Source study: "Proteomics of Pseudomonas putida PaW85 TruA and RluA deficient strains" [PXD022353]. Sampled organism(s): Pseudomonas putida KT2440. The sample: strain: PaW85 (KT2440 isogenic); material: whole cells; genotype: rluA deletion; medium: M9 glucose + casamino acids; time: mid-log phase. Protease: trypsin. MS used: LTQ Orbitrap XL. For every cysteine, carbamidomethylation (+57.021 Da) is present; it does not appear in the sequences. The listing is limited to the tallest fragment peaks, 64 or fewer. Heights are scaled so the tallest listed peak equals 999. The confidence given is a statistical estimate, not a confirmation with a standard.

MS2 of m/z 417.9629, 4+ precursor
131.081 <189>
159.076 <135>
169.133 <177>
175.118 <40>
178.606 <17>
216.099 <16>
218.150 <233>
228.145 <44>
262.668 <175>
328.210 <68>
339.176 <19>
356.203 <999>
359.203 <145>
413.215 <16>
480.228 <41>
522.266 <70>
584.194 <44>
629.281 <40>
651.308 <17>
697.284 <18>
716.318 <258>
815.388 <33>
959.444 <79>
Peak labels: 413.215 is y3, 629.281 is y5, 716.318 is y6, 815.388 is y7, 959.444 is y9, 480.228 is y9++, 228.145 is b2, 356.203 is b3, 178.606 is b3++, 339.176 is b3-NH3, 328.210 is a3, 131.081 is internal SA-CO, 159.076 is internal SA, 216.099 is internal SAG
Best candidate: RAQPVSAGSVSSEHEK
Reliability: 90%
PTMs: none; Chemical formula: C68H113N23O26; Precursor error: -0.1 ppm; Bonds covered: 7 of 15; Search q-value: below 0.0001; Taxon: Pseudomonas putida; Order taken from the database: R1-A2, P4-A7, G8-S9, S12-E13, H14-K16